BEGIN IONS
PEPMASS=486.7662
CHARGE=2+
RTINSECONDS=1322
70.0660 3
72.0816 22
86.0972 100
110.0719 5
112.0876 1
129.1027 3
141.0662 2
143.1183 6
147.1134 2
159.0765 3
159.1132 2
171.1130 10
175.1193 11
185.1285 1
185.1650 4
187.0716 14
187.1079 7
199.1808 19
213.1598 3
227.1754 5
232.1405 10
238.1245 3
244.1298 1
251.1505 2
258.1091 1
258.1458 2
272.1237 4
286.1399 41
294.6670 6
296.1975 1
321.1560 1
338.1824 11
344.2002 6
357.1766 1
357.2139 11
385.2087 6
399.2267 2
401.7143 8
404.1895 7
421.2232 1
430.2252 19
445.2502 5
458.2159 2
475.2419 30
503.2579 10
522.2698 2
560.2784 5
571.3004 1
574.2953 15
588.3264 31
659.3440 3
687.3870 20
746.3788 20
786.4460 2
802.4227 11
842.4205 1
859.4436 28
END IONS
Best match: LGDVIHYR - 0.99
Formula: C44H69N13O12
Calculated monoisotopic mass: 971.5189 Da
Cleavages seen: 7 of 7
From protein: Peptidase B (pepB, Q7N231)
Protein's organism: Photorhabdus laumondii
Neutral mass: 971.518 Da
Residues the ladder does not order: none
Ions assigned:
m/z 72.08: immonium V
m/z 86.10: immonium L/I
m/z 110.07: immonium H
m/z 112.09: immonium R-NH3
m/z 143.12: a2+
m/z 171.11: b2+
m/z 175.12: y1+
m/z 185.17: internal VI-CO
m/z 213.16: internal VI
m/z 251.15: internal IH
m/z 258.15: a3+
m/z 272.12: internal GDV
m/z 286.14: b3+
m/z 294.67: y4++
m/z 321.16: y2-NH3+
m/z 338.18: y2+
m/z 344.20: y5++
m/z 357.21: a4+
m/z 385.21: b4+
m/z 401.71: y6++
m/z 421.22: y7-H2O++
m/z 430.23: y7++
m/z 458.22: y3-NH3+
m/z 475.24: y3+
m/z 571.30: y4-NH3+
m/z 588.33: y4+
m/z 802.42: y6+
m/z 842.42: y7-NH3+
m/z 859.44: y7+
Probably co-isolated: GELVAQAER, 2+, precursor 486.76. Ions: b2+ 187.07, b4+ 399.23, y4+ 503.26, y5+ 574.30, y7+ 786.45

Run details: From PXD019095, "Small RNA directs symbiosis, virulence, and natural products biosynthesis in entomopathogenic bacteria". Species of origin: Photorhabdus laumondii. enzyme=trypsin. The instrument in this experiment was Q Exactive.